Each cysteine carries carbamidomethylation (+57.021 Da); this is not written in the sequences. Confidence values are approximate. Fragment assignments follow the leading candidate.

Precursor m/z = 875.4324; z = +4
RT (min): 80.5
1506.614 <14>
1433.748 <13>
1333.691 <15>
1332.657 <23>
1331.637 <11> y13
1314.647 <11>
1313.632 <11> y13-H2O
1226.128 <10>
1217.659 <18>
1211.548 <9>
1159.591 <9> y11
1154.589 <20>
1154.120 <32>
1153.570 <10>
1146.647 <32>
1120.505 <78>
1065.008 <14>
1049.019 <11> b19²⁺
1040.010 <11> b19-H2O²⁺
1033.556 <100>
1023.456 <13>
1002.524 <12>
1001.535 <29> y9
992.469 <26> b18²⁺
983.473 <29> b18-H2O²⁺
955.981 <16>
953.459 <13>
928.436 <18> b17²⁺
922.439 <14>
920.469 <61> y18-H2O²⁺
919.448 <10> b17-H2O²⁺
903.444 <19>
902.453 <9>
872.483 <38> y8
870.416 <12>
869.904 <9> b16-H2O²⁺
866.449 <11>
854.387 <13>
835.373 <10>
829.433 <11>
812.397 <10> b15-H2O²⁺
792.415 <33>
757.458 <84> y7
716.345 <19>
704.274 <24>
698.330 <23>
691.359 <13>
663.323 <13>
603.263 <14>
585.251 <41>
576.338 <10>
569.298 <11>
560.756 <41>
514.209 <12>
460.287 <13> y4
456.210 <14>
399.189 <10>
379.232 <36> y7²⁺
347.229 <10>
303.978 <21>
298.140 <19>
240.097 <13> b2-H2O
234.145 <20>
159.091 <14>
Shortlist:
1. EQEESLGSPIHHSPLDVQIAGDGTEDPSLTALR (good, 90%)
PTMs: none
Molecular formula: C148H236N42O56
Theoretical neutral mass: 3497.6910 Da
Error: +2.7 ppm
Share of listed intensity explained: 32%
Bonds covered: 9 of 32
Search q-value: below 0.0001
Protein: Palmdelphin (PALMD, Q3MHH7)
Location: 507-539
Species: Bos taurus
Precursor neutral mass: 3497.700 Da

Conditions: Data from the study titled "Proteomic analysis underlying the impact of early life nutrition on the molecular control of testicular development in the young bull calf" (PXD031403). The analysed material came from Bos taurus. Experimental condition: material: testes parenchyma. Protease: trypsin. Fragmentation by HCD; spectra measured on Q Exactive.